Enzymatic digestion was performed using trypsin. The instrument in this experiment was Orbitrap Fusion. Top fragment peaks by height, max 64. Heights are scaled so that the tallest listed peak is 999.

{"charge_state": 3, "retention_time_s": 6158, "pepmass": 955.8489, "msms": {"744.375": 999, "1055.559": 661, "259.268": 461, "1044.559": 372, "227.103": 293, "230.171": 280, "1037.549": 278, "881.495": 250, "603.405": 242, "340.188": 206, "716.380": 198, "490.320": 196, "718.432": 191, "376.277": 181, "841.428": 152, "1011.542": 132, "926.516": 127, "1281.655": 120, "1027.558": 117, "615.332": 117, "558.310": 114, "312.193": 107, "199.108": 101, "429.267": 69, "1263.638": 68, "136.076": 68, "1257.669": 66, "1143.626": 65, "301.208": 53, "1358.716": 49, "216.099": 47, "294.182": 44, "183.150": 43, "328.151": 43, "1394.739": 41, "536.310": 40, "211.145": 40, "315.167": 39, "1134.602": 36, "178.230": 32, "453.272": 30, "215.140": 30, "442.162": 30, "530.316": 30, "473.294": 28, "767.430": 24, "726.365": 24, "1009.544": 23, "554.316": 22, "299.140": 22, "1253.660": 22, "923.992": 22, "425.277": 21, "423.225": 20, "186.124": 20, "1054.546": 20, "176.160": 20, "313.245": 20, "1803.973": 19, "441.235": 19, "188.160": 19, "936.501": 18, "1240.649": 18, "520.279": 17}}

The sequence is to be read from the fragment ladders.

The 3+ precursor at m/z 955.8489 corresponds to a neutral mass of 2864.525 Da.

y ladder, starting at 19.018 for water plus a proton, read from the C-terminus:
y1 376.277: +357.259 = K(+229.16)
y2 490.320: +114.043 = N
y3 603.405: +113.085 = L/I
y4 718.432: +115.027 = D
y5 881.495: +163.063 = Y
y6 1044.559: +163.064 = Y
y7 1143.626: +99.067 = V
y8 1257.669: +114.043 = N
y9 1358.716: +101.047 = T
Subtracting the last y ion from MH+: 1506.82 = a gap, not read here

Series: b; read from: N-terminus; start: a proton (1.007):
b1 301.208: +300.201 = A with the terminal +229.16
b2 429.267: +128.059 = Q
b3 558.310: +129.043 = E
b4 615.332: +57.022 = G
b5 744.375: +129.043 = E
b6 841.428: +97.053 = P
b8 1055.559: +214.131 = a gap (could be L/I + T, in either order)
b10 1281.655: +226.096 = a gap (could be E + P, in either order)
b11 1394.739: +113.084 = L/I

Between the cleavages of b 1394.739 and y 1358.716, by the precursor mass: 113.08 = L/I

The steps fix (tmt)-AQEGEP[214.131][226.096]LLTNVYYDLNK(tmt), where a mass stands for residues that they leave open. L is written for L/I.

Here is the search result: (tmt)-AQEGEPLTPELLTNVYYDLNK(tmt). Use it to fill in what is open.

LT weighs 214.132, for the gap of 214.131.
PE weighs 226.095, for the gap of 226.096.
Peptide mass: 2864.521 Da (calculated).

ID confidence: very strong
Identified fragments: 376.277 is y1, 490.320 is y2, 603.405 is y3, 718.432 is y4, 881.495 is y5, 1044.559 is y6, 1143.626 is y7, 1257.669 is y8, 1358.716 is y9, 301.208 is b1, 429.267 is b2, 558.310 is b3, 615.332 is b4, 744.375 is b5, 841.428 is b6, 1055.559 is b8, 1281.655 is b10, 1394.739 is b11, 473.294 is y2-17, 1240.649 is y8-17, 726.365 is b5-18, 936.501 is b7-18, 1037.549 is b8-18, 1134.602 is b9-18, 1263.638 is b10-18, 1803.973 is b15-18, 530.316 is a3, 716.380 is a5, 1027.558 is a8, 1253.660 is a10, 183.150 is int. PL-28, 199.108 is int. TP, 211.145 is int. PL, 215.140 is int. LT, 216.099 is int. TN, 227.103 is int. EP, 294.182 is int. PLT-18, 312.193 is int. PLT, 315.167 is int. TNV, 328.151 is int. TPE, 340.188 is int. EPL, 441.235 is int. EPLT, 442.162 is int. YYD, 453.272 is int. PELL, 136.076 is immonium Y, 230.171 is cleaved tag